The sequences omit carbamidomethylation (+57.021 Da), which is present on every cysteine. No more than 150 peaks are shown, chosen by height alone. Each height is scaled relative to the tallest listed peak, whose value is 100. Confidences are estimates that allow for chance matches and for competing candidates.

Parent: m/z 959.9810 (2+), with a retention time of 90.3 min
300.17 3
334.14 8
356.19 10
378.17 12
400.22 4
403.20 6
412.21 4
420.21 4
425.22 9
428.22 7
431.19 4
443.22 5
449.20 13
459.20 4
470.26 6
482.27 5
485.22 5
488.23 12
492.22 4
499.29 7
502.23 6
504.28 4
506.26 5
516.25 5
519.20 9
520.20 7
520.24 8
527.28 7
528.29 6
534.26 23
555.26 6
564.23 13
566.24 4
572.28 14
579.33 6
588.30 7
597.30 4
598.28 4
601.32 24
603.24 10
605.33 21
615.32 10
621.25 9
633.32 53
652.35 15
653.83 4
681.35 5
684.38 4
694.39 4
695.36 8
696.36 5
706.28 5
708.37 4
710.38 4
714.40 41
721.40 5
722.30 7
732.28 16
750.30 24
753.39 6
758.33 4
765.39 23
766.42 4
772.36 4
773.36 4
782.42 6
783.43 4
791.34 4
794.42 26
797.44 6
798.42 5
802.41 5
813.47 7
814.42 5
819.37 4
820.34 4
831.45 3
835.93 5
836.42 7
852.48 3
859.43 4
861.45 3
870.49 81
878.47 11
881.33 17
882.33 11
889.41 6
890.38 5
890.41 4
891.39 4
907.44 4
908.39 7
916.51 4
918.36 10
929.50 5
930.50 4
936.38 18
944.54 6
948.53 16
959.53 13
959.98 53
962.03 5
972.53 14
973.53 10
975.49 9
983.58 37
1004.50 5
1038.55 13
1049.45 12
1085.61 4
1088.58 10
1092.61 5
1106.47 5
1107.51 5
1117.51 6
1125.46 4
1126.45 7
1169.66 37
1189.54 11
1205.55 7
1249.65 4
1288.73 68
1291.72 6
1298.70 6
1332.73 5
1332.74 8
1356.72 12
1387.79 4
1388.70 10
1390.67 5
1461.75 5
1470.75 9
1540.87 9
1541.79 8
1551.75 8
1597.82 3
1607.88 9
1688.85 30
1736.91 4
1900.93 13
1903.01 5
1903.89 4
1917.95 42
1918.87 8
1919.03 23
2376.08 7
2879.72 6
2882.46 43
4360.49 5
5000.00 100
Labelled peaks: 488.23 -> y(4), 601.32 -> y(5), 714.40 -> y(6), 813.47 -> y(7), 870.49 -> y(8), 983.58 -> y(9), 1169.66 -> y(10), 1298.70 -> y(11), 1470.75 -> y(13), 1541.79 -> y(14), 1688.85 -> y(15), 378.17 -> b(3), 449.20 -> b(4), 564.23 -> b(5), 621.25 -> b(6), 750.30 -> b(7), 936.38 -> b(8), 1049.45 -> b(9), 1106.47 -> b(10), 1205.55 -> b(11), 852.48 -> y(8)-H2O, 835.93 -> y(15)-H2O^2, 836.42 -> y(15)-NH3^2, 431.19 -> b(4)-H2O, 603.24 -> b(6)-H2O, 732.28 -> b(7)-H2O, 918.36 -> b(8)-H2O, 722.30 -> a(7), 334.14 -> internal FAD
Suggested sequence: TEFADGEWIGVILDEPK, almost certain, 99%
Modifications: none; Formula: C88H131N19O29; Calculated monoisotopic mass: 1917.9360 Da; Intensity explained: 29%; Cleavages seen: 12 of 16; Observed mass: 1917.947 Da

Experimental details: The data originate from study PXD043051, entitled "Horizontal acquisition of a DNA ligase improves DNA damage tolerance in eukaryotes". Species: Adineta vaga. Recorded for this sample: material: whole animal soluble protein extract. Proteins were cut into peptides with trypsin. Source instrument: timsTOF Pro.